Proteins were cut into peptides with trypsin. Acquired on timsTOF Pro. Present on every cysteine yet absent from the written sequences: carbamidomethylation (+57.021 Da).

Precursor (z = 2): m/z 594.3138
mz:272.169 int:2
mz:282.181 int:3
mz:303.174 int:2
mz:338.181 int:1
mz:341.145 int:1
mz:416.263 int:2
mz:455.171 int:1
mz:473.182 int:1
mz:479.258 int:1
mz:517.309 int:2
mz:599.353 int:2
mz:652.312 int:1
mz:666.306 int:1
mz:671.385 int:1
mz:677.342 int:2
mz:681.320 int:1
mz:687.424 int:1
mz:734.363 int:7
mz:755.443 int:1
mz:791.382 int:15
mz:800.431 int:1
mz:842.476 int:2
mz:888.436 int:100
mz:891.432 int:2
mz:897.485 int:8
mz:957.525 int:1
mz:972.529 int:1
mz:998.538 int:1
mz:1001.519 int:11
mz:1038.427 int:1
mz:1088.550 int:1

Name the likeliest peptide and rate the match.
{"VSLPGGCTIGAR": 0.99}

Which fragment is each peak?
* 888.436 = y9
* 791.382 = y8
* 1001.519 = y10
* 734.363 = y7
* 282.181 = b3-H2O
* 517.309 = y5
* 677.342 = y6
* 303.174 = y3
* 416.263 = y4
* 1088.550 = y11
* 473.182 = internal PGGCT

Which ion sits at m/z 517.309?
mz=517.309; ion=y5; description=the last 5 residues (TIGAR), charge 1+

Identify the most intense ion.
The peak at m/z 888.436 comes from y9, that is, the last 9 residues (PGGCTIGAR), charge 1+.

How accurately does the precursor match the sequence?
From the calculated m/z, 594.3137, an error of +0.2 ppm follows.

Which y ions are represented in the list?
y3, y4, y5, y6, y7, y8, y9, y10 and y11.